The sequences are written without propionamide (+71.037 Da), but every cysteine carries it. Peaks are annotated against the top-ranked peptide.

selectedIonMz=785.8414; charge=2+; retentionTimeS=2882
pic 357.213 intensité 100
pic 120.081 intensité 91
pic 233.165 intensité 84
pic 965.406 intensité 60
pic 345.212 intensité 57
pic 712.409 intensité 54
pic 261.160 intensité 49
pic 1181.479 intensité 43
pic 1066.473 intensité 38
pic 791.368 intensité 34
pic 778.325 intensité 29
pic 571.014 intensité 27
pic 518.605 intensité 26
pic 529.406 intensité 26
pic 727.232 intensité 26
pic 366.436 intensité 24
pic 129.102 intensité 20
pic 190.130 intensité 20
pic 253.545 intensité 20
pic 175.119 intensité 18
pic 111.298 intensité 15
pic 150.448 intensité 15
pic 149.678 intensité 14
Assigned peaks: 175.12 y_1 +R | 791.37 y_7 | 965.41 y_8 +C | 1066.47 y_9 +T | 261.16 b_2 +LF | 1181.48 b_10 | 233.17 a_2 | 120.08 immonium F
Call: LFEDTCSNAETNR - very strong
Intensity explained: 47% | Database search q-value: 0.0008 | Order not fixed by the main ion series: L1-F2, E3-D4, S7-E10, T11-N12

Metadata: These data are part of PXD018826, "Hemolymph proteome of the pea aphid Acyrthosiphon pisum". Sample: Acyrthosiphon pisum. Sample conditions: strain: LL01; material: hemolymph; extract: hemolymph supernatant, 2D gel spot, trypsin digest; fraction: 2D gel spot 7. Cleaved with trypsin. The instrument was Q Exactive.